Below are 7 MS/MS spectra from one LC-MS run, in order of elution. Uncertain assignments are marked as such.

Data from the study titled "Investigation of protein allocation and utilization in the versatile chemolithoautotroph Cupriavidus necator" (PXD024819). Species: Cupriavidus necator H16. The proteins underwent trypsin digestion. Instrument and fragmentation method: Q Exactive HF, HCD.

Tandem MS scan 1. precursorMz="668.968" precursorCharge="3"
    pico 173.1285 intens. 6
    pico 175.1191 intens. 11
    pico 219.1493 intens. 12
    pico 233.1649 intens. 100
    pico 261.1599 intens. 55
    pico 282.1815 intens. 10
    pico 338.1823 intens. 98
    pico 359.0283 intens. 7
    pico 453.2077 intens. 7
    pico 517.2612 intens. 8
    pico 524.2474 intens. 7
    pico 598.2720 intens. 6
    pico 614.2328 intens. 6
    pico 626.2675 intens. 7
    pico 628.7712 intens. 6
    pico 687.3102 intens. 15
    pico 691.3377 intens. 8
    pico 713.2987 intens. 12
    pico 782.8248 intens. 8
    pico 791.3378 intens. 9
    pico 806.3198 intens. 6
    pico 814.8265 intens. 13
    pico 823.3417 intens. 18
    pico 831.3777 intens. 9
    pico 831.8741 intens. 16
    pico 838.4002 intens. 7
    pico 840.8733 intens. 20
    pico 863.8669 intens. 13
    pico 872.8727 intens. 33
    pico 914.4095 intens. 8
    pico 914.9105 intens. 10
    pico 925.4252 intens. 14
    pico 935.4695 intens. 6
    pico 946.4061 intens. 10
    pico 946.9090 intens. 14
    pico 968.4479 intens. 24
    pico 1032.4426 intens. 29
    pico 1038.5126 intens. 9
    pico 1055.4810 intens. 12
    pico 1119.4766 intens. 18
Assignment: LFVW(+31.99)GNHSPTM(+15.99)YADYR 0.85; or something else 0.15
Molecular formula: C91H125N23O27S
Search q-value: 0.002
Matched peaks: {"y1": 175.12, "a2": 233.16, "b2": 261.16, "y2": 338.18, "y3": 453.21, "y4": 524.25, "y10 2+": 628.77, "y5": 687.31, "y13-CH4SO 2+": 791.34, "y13-NH3 2+": 814.83, "y13 2+": 823.34, "y14-CH4SO 2+": 840.87, "y14-H2O 2+": 863.87, "y14 2+": 872.87, "y15-CH4SO 2+": 914.41, "y15-CH4SO 2+ isotope": 914.91, "y15 2+": 946.41, "y15 2+ isotope": 946.91, "y8-CH4SO": 968.45, "y8": 1032.44, "y9-CH4SO": 1055.48, "y9": 1119.48}

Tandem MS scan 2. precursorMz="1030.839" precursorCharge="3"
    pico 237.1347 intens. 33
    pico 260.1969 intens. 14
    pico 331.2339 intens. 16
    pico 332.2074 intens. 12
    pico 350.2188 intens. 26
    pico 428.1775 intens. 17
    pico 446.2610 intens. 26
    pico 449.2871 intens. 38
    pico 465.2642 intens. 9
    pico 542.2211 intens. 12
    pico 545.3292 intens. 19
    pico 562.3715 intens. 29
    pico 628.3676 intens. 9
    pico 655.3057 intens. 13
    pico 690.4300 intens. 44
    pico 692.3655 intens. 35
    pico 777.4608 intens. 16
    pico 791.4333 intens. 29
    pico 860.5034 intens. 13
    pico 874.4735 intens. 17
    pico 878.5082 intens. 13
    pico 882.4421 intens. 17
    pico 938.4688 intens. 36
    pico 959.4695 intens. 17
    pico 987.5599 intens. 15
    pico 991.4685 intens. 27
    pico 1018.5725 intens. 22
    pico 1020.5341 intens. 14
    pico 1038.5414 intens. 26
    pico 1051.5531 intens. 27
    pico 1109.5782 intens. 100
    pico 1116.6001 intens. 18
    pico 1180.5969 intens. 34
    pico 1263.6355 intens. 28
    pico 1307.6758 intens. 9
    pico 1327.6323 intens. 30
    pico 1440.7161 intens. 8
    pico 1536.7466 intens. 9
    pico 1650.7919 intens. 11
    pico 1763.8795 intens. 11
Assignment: HVIVLQSTC(+57.02)APTNDNLM(+15.99)ELMVM(+31.99)VDALK 0.55; or HVIVLQSTC(+57.02)APTNDNLM(+15.99)ELM(+31.99)VMVDALK 0.35; or something else 0.10
These differ only in where the modification sits.
Matched peaks (best match): {"b2": 237.13, "y2": 260.20, "y3": 331.23, "b3-H2O": 332.21, "b3": 350.22, "PTND internal": 428.18, "y4": 446.26, "b4": 449.29, "PTNDN internal": 542.22, "y5": 545.33, "b5": 562.37, "PTNDNL internal": 655.31, "b6": 690.43, "b7": 777.46, "b8-H2O": 860.50, "b8": 878.51, "b16 2+": 882.44, "y8": 938.47, "y17-CH4SO 2+": 959.47, "y17 2+": 991.47, "b9-H2O": 1020.53, "b9": 1038.54, "y9": 1051.55, "b10": 1109.58, "y10": 1180.60, "y11-CH4SO": 1263.64, "b12": 1307.68, "y11": 1327.63, "y12": 1440.72, "b14": 1536.75, "b15": 1650.79, "b16": 1763.88}

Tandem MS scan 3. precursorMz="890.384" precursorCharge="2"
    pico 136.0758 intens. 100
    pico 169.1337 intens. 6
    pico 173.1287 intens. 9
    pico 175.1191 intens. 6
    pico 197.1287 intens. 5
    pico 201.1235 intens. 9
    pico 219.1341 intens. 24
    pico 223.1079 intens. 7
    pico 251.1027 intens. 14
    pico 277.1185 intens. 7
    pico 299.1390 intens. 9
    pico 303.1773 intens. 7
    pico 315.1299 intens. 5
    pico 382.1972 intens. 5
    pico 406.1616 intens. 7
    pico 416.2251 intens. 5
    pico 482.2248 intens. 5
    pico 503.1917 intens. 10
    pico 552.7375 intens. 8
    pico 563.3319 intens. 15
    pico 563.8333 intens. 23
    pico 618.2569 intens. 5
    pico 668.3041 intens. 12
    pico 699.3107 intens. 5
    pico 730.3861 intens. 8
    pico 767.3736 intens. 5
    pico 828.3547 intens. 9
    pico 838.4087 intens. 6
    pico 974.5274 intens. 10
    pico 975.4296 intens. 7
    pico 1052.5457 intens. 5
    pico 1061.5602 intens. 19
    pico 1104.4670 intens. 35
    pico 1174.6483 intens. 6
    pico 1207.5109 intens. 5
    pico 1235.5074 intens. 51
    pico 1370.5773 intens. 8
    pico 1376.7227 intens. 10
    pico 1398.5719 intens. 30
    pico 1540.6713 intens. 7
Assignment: M(+31.99)TTHPVEFEMYYSL 0.80; or something else 0.20
Matched peaks: {"Y immonium": 136.08, "PV-CO internal": 169.13, "PV internal": 197.13, "y2-H2O": 201.12, "y2": 219.13, "YS-CO internal": 223.11, "YS internal": 251.10, "EF internal": 277.12, "y3": 382.20, "EFE internal": 406.16, "b4": 503.19, "b9 2+": 552.74, "b10 2+": 618.26, "b6": 699.31, "b7": 828.35, "b8": 975.43, "b9": 1104.47, "a10": 1207.51, "b10": 1235.51, "a11": 1370.58, "b11": 1398.57}

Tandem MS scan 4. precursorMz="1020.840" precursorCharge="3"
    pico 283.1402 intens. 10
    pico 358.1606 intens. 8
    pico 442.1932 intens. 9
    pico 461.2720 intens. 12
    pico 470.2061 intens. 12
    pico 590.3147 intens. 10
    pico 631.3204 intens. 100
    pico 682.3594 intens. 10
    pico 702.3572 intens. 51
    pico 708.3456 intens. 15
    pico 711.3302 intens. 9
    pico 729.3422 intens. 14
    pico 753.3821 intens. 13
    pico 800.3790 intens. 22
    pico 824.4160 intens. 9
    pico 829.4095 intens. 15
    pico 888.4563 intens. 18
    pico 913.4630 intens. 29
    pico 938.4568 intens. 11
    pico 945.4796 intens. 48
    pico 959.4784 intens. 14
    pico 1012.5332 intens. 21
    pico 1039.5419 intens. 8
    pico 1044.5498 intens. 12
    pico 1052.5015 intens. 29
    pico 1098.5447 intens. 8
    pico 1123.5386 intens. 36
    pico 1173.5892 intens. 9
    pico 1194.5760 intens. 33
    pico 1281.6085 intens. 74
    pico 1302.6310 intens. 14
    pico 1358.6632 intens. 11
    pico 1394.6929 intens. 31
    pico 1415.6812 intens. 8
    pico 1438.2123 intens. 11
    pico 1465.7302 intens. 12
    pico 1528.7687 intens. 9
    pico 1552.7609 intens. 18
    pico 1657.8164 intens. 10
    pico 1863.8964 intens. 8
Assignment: ISTDALSHTLTM(+15.99)AGLEVEEVGSVAPPFDR via the M+2 peak 0.90
Molecular formula: C132H212N34O47S
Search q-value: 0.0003
Matched peaks: {"EVE internal": 358.16, "y5": 631.32, "y6": 702.36, "b14 2+": 708.35, "b16 2+": 829.41, "y8": 888.46, "y9": 945.48, "b10": 1039.54, "y10": 1044.55, "y11": 1173.59, "y12": 1302.63, "b13": 1358.66, "b14": 1415.68, "b15": 1528.77, "b16": 1657.82}

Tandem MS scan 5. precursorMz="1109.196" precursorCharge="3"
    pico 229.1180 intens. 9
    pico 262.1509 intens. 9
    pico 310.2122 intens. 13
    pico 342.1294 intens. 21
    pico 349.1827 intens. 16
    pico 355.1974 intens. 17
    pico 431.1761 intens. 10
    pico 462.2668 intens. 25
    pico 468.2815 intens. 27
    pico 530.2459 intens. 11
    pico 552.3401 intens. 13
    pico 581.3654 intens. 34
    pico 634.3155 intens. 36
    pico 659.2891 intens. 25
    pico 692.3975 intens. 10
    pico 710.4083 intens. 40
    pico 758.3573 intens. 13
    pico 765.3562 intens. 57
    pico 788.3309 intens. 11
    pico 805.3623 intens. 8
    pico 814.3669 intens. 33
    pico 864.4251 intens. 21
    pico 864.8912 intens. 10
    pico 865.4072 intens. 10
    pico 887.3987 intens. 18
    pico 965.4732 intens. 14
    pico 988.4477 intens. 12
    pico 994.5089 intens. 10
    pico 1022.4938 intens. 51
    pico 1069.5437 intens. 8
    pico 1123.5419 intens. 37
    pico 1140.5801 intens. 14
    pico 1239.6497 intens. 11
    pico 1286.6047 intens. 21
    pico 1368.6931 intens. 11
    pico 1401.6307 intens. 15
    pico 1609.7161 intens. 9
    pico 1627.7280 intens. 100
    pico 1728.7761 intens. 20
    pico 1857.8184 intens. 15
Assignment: ASPVLLEPMMAVEVETPEDYTGTVMGDLSSR via the M+1 peak 0.99
Molecular formula: C142H230N34O51S3
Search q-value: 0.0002
Matched peaks: {"VE internal": 229.12, "y2": 262.15, "PVL internal": 310.21, "PED internal": 342.13, "y3": 349.18, "b4": 355.20, "PMMA internal": 431.18, "y4": 462.27, "b5": 468.28, "PMMAV internal": 530.25, "PVLLE internal": 552.34, "b6": 581.37, "y6": 634.32, "PMMAVE internal": 659.29, "b7-H2O": 692.40, "b7": 710.41, "y7": 765.36, "y15-H2O 2+": 805.36, "y15 2+": 814.37, "y8": 864.43, "y16 2+": 864.89, "y9": 965.47, "y10": 1022.49, "b10": 1069.54, "y11": 1123.54, "b11": 1140.58, "b12": 1239.65, "y12": 1286.60, "b13": 1368.69, "y13": 1401.63, "y15-H2O": 1609.72, "y15": 1627.73, "y16": 1728.78, "y17": 1857.82}

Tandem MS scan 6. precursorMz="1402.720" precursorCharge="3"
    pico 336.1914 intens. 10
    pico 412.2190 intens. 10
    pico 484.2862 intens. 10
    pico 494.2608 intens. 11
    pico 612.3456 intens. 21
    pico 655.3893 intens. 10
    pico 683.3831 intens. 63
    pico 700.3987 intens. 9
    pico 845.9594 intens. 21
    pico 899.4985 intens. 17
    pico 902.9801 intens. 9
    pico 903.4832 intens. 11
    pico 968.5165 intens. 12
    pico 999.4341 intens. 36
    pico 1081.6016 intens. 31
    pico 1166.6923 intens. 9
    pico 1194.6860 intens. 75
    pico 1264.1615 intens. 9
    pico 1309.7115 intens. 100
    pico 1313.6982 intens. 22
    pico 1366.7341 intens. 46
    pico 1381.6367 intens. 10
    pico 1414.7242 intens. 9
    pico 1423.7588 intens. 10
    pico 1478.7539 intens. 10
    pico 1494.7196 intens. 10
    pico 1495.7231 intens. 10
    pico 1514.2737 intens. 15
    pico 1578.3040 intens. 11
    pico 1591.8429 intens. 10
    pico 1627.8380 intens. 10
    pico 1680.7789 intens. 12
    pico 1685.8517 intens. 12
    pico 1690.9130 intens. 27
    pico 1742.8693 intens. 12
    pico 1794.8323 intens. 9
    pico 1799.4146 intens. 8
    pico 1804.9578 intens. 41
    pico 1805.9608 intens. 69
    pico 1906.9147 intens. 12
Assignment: RVEVQAPSTLLN(+0.98)GPQVNPEGKPDVVSDQAQVDDLLASLGF via the M+2 peak 0.90
Molecular formula: C183H295N49O64
Matched peaks: {"y3": 336.19, "PEGK internal": 412.22, "b4": 484.29, "y5": 494.26, "b5": 612.35, "a6": 655.39, "b6": 683.38, "b16 2+": 845.96, "b17 2+": 902.98, "b17 2+ isotope": 903.48, "b9": 968.52, "b10": 1081.60, "a11": 1166.69, "b11": 1194.69, "b24 2+": 1264.16, "b12": 1309.71, "b25 2+": 1313.70, "b13": 1366.73, "b27 2+": 1414.72, "b28 2+": 1478.75, "b29 2+": 1514.27, "b30 2+": 1578.30, "b15": 1591.84, "b31 2+": 1627.84, "b16": 1690.91, "b33 2+": 1742.87, "b34 2+": 1799.41, "b17": 1804.96, "b17 isotope": 1805.96}

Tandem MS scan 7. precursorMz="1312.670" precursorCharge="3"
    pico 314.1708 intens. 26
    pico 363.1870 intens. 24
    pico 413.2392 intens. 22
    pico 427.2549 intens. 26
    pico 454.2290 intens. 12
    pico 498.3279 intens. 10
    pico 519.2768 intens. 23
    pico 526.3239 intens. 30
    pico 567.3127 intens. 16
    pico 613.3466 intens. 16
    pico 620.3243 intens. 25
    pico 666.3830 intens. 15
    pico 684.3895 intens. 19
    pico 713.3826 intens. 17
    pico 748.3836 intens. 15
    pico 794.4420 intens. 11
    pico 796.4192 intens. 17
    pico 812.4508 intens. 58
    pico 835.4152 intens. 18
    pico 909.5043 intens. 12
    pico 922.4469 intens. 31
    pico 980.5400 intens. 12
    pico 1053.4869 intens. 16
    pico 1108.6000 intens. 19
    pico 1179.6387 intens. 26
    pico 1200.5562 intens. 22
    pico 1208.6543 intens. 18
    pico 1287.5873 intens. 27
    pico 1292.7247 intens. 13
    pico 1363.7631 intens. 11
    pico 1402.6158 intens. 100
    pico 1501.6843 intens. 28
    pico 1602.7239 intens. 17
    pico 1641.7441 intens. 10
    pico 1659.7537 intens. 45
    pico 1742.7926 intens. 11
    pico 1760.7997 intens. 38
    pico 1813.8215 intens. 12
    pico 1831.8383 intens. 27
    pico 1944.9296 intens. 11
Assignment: IAELVSAQPVTIQAADLAQALATGTVN(+0.98)SFMSSGATGVDTK via the M+1 peak 0.90
Molecular formula: C169H280N44O61S
Matched peaks: {"b3": 314.17, "y3": 363.19, "AELV internal": 413.24, "b4": 427.25, "a5": 498.33, "y5": 519.28, "b5": 526.32, "y6": 620.32, "b7-H2O": 666.38, "b7": 684.39, "y8": 748.38, "b8-H2O": 794.44, "b8": 812.45, "y9": 835.42, "b9": 909.50, "y10": 922.45, "y11": 1053.49, "y12": 1200.56, "y13": 1287.59, "y14": 1402.62, "y15": 1501.68, "y16": 1602.72, "y17-H2O": 1641.74, "y17": 1659.75, "y18-H2O": 1742.79, "y18": 1760.80, "y19-H2O": 1813.82, "y19": 1831.84, "y20": 1944.93}